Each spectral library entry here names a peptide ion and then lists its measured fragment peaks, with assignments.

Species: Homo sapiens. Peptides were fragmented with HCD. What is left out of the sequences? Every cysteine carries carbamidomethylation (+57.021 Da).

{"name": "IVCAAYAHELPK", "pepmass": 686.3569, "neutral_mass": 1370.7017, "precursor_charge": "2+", "mz": [101.07, 110.07, 113.07, 117.10, 120.08, 129.10, 130.09, 133.04, 136.08, 141.07, 143.12, 147.11, 149.04, 155.12, 169.10, 175.12, 176.87, 185.16, 186.09, 197.13, 201.12, 204.08, 209.10, 213.16, 223.15, 225.04, 226.15, 232.07, 239.09, 240.09, 240.13, 244.16, 249.10, 252.10, 254.18, 260.11, 260.20, 267.11, 268.20, 280.09, 282.18, 285.01, 297.12, 299.06, 301.06, 303.11, 316.13, 338.14, 353.22, 355.07, 357.07, 357.25, 359.03, 361.03, 362.18, 373.19, 382.21, 429.09, 444.28, 451.23, 464.74, 479.23, 486.29, 497.24, 501.21, 514.24, 527.30, 537.21, 551.29, 556.81, 569.28, 572.25, 580.28, 580.78, 586.32, 614.29, 615.28, 618.32, 623.35, 629.81, 643.28, 657.36, 684.43, 694.39, 748.87, 756.36, 786.28, 803.31, 857.46, 884.43, 886.43, 916.40, 928.48, 969.48, 999.52, 1000.51, 1001.49, 1015.46, 1080.84, 1159.55], "RelativeIntensity": [51, 348, 33, 60, 47, 405, 153, 552, 135, 56, 153, 316, 32, 36, 34, 205, 34, 999, 55, 39, 32, 266, 36, 307, 55, 44, 117, 275, 128, 56, 50, 758, 32, 122, 112, 109, 114, 69, 43, 108, 164, 33, 310, 46, 32, 309, 36, 121, 50, 130, 117, 118, 354, 223, 40, 244, 42, 136, 107, 40, 42, 56, 69, 37, 128, 42, 125, 35, 43, 47, 37, 166, 139, 173, 107, 172, 45, 43, 124, 115, 131, 130, 117, 215, 35, 186, 41, 218, 512, 51, 36, 318, 407, 40, 308, 141, 50, 138, 39, 392], "label": ["", "imm H", "", "", "", "y1-18", "y1-17", "imm C(cam)", "imm Y", "", "", "y1", "", "", "", "", "", "a2", "", "", "", "internal CA-28", "internal AH", "b2", "", "", "y2-18", "internal CA", "", "", "", "y2", "internal HE-18", "", "", "internal VC", "", "internal HE", "", "", "", "", "", "", "", "internal CAA", "", "internal AHE", "", "", "", "y3", "", "", "", "b3", "", "", "", "internal AHEL", "y8^2+", "", "y4", "", "internal YAHE", "", "", "", "", "", "", "", "y10^2+", "y10^2+ M+1", "", "", "", "", "y5", "y11^2+", "", "", "", "y6", "", "", "", "", "", "", "b8", "", "y8", "", "y9", "", "", "b9", "", "y10"]}
Confidence in the match: confident

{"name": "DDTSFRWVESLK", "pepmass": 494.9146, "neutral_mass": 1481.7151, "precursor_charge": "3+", "mz": [101.07, 102.06, 110.07, 112.09, 120.08, 129.07, 129.10, 130.07, 130.09, 136.04, 136.08, 140.03, 141.07, 143.05, 143.12, 144.07, 147.11, 159.08, 159.09, 161.09, 167.05, 171.08, 171.11, 173.13, 185.06, 189.09, 197.13, 199.07, 201.12, 203.07, 207.11, 213.05, 217.08, 229.12, 231.06, 242.19, 250.08, 251.07, 260.20, 268.09, 286.10, 287.15, 304.18, 314.10, 332.11, 347.23, 391.21, 401.23, 451.24, 454.23, 458.27, 463.23, 463.89, 476.27, 477.23, 477.28, 477.57, 483.23, 483.90, 490.26, 492.26, 497.74, 532.80, 533.30, 561.32, 567.82, 575.34, 576.31, 576.82, 589.31, 608.83, 617.83, 625.31, 626.84, 631.83, 632.33, 645.26, 675.34, 676.35, 678.35, 680.34, 684.35, 685.35, 718.37, 761.42, 777.40, 805.40, 874.42, 889.43, 892.43, 906.45, 975.47, 977.51, 993.48, 1005.51, 1006.51, 1078.57, 1106.56, 1107.56, 1108.54], "RelativeIntensity": [18, 68, 69, 19, 248, 18, 536, 117, 541, 16, 106, 16, 46, 98, 62, 28, 727, 92, 144, 61, 83, 69, 17, 67, 999, 88, 16, 56, 179, 493, 46, 19, 58, 45, 406, 40, 19, 31, 142, 53, 55, 44, 17, 49, 40, 207, 42, 34, 18, 16, 78, 40, 32, 156, 43, 16, 47, 33, 20, 17, 56, 19, 208, 213, 34, 26, 57, 385, 388, 44, 16, 74, 37, 536, 33, 39, 34, 68, 81, 36, 40, 66, 70, 19, 58, 69, 109, 39, 17, 66, 93, 61, 46, 112, 20, 31, 73, 57, 70, 40], "label": ["", "imm E", "", "imm R-17", "imm F", "", "y1-18", "", "y1-17", "", "", "", "", "", "", "", "y1", "", "imm W", "internal TS-28", "", "internal TS-18", "", "internal SL-28", "", "internal TS", "", "internal DT-18", "internal SL", "a2", "", "b2-18", "internal DT", "internal VE", "b2", "y2-18", "", "", "y2", "", "", "", "internal FR", "b3-18", "b3", "y3", "internal SFR", "", "", "", "y4-18", "", "", "y4", "", "", "", "", "", "internal FRW", "internal TSFR", "", "y8^2+", "y8^2+ M+1", "", "", "y5", "y9^2+", "y9^2+ M+1", "", "", "y10-18^2+", "", "y10^2+", "", "", "", "y11-18^2+", "", "", "", "y11^2+", "", "", "y6", "", "", "", "", "", "", "", "", "", "", "", "", "", "", ""]}
Confidence in the match: confident